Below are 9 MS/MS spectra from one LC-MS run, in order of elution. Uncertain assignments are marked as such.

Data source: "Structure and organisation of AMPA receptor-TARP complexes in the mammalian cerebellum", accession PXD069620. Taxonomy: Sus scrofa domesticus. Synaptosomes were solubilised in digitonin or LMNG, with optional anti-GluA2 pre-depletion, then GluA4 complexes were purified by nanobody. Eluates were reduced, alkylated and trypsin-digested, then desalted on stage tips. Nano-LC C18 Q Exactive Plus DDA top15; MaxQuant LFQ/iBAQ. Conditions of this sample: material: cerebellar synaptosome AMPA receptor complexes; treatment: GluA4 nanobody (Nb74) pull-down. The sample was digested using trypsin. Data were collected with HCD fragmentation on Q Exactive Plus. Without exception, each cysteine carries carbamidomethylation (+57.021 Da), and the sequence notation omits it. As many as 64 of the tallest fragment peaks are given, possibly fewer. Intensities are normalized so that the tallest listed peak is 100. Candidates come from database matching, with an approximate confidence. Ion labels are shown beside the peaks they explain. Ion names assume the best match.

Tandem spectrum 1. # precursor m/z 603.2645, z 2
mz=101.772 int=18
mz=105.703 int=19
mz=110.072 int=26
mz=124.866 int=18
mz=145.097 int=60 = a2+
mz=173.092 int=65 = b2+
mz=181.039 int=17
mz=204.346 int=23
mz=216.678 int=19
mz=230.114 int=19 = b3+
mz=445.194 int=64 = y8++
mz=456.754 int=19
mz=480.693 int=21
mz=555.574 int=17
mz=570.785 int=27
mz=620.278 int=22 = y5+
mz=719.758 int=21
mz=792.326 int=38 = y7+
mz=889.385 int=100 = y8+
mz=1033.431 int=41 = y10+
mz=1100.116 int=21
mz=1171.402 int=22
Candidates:
  TAGSPGDCGEVR (90%)
Modified residues: only the fixed ones

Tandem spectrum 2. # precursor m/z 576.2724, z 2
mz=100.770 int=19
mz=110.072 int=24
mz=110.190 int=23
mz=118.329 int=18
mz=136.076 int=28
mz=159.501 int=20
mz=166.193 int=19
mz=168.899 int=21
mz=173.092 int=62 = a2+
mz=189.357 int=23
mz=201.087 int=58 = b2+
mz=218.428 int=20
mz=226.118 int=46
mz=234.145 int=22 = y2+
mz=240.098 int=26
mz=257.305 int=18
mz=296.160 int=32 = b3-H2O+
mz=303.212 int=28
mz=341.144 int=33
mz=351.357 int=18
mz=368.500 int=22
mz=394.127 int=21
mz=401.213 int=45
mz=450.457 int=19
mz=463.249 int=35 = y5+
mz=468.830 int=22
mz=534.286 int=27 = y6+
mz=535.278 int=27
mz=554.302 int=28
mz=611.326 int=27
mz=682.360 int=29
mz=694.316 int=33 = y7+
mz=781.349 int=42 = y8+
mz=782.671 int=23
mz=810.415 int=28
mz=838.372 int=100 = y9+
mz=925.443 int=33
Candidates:
  EALGSCASAASK (99%)
Modified residues: only the fixed ones

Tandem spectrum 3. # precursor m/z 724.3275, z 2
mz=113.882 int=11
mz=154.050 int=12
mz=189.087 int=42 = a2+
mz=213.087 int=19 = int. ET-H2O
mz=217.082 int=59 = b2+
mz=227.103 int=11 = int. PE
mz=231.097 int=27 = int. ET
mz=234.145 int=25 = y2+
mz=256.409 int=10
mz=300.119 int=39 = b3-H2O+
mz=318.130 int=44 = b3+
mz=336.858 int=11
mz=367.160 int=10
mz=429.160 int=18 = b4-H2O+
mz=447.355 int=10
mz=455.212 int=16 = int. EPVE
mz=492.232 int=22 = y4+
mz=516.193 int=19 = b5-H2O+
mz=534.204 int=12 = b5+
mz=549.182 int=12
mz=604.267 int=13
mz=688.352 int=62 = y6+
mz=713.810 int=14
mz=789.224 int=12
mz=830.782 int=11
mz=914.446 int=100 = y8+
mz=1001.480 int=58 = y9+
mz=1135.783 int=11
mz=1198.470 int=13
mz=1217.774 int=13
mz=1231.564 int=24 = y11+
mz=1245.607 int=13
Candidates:
  SETESPEPVEESK (99%)
Modified residues: none

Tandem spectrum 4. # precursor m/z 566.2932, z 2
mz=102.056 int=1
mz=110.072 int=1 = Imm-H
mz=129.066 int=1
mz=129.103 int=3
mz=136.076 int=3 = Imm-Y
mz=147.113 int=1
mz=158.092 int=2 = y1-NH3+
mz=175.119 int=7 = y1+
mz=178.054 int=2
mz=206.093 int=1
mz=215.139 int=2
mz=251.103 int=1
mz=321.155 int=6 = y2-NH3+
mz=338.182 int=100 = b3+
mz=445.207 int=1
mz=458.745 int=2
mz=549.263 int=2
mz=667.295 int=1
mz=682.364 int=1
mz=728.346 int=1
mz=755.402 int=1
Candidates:
  HSLWGRGYR (45%)

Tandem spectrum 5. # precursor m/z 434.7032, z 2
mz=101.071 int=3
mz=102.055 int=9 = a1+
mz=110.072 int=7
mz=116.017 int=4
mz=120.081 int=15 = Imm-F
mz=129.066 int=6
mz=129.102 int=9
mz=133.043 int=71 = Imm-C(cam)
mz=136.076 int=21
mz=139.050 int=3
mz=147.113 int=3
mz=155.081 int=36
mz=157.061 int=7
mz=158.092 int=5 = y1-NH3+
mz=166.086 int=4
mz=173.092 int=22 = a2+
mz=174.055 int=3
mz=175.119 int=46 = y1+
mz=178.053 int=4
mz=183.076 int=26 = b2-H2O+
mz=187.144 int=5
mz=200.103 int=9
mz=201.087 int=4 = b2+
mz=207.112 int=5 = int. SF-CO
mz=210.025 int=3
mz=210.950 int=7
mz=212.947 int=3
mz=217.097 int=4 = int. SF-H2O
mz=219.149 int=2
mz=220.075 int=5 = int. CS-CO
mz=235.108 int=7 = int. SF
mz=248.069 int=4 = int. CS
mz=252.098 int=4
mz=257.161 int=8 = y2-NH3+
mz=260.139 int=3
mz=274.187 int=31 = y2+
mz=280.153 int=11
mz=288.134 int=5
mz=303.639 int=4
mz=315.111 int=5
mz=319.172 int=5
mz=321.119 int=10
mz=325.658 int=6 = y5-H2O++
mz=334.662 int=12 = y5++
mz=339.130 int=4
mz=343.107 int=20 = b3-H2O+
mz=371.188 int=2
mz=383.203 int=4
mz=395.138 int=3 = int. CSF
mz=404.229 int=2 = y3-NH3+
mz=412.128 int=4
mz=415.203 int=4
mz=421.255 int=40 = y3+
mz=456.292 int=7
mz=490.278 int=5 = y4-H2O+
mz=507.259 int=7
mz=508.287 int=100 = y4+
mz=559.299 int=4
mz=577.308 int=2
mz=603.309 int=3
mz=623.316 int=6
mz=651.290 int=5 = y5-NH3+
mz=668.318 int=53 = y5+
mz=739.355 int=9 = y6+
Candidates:
  EACSFVR (99%)
Modified residues: only the fixed ones

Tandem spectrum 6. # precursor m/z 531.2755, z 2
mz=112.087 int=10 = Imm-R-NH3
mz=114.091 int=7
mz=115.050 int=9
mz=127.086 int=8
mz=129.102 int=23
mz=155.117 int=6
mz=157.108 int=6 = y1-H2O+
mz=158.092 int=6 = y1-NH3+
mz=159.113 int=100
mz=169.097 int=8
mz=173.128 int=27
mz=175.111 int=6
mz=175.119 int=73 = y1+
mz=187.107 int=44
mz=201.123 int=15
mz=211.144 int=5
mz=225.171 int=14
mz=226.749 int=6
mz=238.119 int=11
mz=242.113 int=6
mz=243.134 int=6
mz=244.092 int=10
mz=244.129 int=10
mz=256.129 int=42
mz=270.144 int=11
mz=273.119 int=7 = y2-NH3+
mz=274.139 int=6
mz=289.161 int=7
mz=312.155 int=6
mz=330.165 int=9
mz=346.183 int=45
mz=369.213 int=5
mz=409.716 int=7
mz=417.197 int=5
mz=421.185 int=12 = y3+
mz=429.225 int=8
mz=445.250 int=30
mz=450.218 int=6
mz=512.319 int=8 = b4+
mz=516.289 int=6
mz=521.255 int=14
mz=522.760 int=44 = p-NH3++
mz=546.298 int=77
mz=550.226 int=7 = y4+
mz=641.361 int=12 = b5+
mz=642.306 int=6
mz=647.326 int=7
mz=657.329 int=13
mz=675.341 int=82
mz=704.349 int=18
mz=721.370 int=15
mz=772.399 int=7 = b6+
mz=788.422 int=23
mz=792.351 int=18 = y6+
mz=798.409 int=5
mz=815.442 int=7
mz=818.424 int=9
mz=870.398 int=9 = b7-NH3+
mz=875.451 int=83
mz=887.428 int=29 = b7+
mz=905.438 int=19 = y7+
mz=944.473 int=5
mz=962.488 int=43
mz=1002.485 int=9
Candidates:
  RIIEEMDR (99%)
Modified residues: none

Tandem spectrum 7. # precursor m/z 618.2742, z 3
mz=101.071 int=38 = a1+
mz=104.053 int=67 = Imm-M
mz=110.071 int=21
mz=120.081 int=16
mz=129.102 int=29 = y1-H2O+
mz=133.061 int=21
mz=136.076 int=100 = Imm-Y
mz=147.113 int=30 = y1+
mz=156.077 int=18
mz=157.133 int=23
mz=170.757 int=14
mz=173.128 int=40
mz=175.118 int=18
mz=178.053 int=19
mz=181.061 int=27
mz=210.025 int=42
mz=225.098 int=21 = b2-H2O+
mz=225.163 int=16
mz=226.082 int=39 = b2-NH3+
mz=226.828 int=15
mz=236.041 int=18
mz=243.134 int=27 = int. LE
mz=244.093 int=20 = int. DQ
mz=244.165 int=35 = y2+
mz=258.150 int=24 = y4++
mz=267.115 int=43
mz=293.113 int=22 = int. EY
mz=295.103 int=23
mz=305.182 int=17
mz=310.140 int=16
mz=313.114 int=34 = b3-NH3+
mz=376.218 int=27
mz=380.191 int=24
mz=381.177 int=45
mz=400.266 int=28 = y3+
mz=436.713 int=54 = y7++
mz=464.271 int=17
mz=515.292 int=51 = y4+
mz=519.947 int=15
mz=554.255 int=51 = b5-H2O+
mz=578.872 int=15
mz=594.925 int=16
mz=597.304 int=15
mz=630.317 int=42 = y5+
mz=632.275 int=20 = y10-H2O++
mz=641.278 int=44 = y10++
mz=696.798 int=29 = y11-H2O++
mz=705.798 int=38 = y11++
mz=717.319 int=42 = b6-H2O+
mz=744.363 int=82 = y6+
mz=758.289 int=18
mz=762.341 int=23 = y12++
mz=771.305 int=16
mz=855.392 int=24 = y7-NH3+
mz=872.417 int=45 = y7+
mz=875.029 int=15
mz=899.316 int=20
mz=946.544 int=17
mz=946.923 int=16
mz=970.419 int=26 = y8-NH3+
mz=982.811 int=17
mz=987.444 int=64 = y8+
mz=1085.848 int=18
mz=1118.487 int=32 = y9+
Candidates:
  QNSLEYMDQNDDRPK (99%)
Modified residues: none

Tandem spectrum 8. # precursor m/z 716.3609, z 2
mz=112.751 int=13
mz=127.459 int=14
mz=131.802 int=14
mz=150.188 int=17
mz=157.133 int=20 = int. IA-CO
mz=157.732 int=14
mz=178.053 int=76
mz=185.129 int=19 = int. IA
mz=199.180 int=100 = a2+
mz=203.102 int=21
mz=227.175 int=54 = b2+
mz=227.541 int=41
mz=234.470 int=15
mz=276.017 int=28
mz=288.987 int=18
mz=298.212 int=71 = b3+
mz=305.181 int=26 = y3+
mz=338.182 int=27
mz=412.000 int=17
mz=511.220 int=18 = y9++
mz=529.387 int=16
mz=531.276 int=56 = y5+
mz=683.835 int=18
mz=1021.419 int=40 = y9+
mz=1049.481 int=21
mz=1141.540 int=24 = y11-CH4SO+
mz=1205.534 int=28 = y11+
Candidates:
  LIAINM[+15.9949]NDPEASK (90%)
Modified residues: oxidation on M6

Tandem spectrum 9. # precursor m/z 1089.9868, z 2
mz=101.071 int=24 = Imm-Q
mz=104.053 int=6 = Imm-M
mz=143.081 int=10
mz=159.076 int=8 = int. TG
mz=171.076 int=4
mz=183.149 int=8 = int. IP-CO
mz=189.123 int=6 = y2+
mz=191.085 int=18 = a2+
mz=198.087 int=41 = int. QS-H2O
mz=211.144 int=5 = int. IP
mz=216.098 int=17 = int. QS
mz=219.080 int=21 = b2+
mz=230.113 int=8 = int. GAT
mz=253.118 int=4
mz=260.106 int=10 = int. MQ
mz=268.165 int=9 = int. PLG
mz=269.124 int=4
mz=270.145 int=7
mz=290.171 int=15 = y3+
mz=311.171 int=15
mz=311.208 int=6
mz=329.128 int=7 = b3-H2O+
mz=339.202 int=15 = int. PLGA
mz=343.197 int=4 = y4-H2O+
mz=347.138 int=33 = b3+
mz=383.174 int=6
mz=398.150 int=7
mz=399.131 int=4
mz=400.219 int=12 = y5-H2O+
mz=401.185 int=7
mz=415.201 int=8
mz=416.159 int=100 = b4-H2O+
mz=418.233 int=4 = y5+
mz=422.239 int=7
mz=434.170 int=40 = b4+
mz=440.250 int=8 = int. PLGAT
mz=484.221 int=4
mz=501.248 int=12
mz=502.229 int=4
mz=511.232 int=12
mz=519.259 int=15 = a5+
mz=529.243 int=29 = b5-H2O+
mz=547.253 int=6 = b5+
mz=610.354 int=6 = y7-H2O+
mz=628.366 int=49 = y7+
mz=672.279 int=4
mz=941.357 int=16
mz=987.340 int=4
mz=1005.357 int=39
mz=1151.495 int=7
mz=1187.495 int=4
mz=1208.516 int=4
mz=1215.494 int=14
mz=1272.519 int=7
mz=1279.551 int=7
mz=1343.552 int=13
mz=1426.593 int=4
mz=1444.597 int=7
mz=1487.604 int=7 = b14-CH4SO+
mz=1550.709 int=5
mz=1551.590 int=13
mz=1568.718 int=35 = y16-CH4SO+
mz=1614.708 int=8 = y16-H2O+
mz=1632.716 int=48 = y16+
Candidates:
  SMQSIPCM[+15.9949]SHSTGMPLGATGL (75%)
  SMQSIPCMSHSTGM[+15.9949]PLGATGL (10%)
The peaks do not settle the modification site.